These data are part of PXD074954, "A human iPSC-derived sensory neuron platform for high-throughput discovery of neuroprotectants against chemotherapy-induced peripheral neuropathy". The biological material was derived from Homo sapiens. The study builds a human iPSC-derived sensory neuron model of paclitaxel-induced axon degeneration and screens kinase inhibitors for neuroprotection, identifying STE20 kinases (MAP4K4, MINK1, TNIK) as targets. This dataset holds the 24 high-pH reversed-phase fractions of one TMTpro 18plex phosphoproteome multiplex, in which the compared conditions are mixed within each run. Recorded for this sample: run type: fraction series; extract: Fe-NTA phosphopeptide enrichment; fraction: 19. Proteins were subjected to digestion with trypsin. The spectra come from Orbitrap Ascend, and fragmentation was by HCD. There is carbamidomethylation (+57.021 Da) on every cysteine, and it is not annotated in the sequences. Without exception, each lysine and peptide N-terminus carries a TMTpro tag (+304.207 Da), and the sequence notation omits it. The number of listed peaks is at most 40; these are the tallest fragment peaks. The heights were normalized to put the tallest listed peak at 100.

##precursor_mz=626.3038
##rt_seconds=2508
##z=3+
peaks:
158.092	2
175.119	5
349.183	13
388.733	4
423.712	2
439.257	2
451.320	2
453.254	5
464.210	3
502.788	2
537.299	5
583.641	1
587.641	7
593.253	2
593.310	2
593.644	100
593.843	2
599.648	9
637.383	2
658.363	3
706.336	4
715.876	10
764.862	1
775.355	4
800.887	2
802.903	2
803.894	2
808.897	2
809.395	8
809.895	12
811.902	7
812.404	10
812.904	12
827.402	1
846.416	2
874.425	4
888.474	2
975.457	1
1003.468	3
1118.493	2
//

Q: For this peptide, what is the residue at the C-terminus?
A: The residue is arginine (R).

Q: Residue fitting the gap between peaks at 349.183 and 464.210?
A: It works out to 115.027, which fits aspartate (D) (residue mass 115.027).

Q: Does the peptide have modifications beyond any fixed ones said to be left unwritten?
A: Yes, it bears phosphorylation on S7.

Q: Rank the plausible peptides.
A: ISRDEVS[Phospho]LEDSSR (0.99)

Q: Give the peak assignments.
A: 158.092: y1-NH3; 175.119: y1; 349.183: y3; 388.733: b4^2; 453.254: b5^2; 464.210: y4; 502.788: b6^2; 537.299: b7-H3PO4^2; 593.253: y5; 593.644: prec-H3PO4^3; 593.843: b8-H3PO4^2; 658.363: b9-H3PO4^2; 706.336: y6; 715.876: b10-H3PO4^2; 764.862: b10^2; 775.355: y7-H3PO4; 802.903: b12-H3PO4^2; 874.425: y8-H3PO4; 888.474: b5-NH3; 1003.468: y9-H3PO4; 1118.493: y10-H3PO4

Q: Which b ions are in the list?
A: b4, b5, b6 and b10.

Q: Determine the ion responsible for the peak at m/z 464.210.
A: Peak m/z 464.210 -> y4: the last 4 residues (DSSR), charge 1+.

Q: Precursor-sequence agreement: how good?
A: By calculation the m/z is 626.3039, which means an error of -0.2 ppm.

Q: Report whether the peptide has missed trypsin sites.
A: 1 (after R3).